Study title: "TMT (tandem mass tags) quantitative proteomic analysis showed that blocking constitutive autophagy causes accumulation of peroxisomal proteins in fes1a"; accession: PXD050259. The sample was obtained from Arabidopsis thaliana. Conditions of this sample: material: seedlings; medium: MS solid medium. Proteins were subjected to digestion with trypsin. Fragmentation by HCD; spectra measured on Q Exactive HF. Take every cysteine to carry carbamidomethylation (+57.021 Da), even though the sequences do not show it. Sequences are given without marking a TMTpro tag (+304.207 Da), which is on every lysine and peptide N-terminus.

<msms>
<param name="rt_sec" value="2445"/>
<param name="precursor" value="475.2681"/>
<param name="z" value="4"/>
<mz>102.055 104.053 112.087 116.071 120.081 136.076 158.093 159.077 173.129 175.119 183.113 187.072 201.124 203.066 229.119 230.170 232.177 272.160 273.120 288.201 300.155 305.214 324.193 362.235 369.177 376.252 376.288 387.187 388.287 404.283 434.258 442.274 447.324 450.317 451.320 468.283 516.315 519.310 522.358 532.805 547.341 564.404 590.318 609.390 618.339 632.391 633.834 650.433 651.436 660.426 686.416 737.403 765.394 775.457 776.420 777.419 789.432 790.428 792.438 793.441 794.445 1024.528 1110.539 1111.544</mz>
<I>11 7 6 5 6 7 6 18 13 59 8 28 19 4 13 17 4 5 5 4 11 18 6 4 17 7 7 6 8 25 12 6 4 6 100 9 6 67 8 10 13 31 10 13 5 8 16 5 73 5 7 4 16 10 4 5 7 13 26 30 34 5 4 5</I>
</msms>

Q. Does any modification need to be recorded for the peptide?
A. None to report.

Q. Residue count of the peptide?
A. It has 11 residues.

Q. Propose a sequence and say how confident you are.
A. VDISDEAQKER
Confidence: confident, 99%

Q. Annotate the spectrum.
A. {"175.12": "y1", "468.28": "y5^2", "532.81": "y6^2", "590.32": "y7^2", "633.83": "y8^2", "404.28": "b1", "519.31": "b2", "632.39": "b3", "158.09": "y1-17", "789.43": "b9-17^2", "376.29": "a1", "102.06": "immonium E", "112.09": "immonium R-17", "305.21": "intact tag"}

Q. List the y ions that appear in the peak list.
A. y1, y5, y6, y7 and y8.

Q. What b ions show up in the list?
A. b1, b2 and b3.

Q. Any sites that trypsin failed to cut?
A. The number of missed sites is 1: after K9.

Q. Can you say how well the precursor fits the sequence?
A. The calculated m/z equals 475.2673; accordingly, the error equals +1.6 ppm.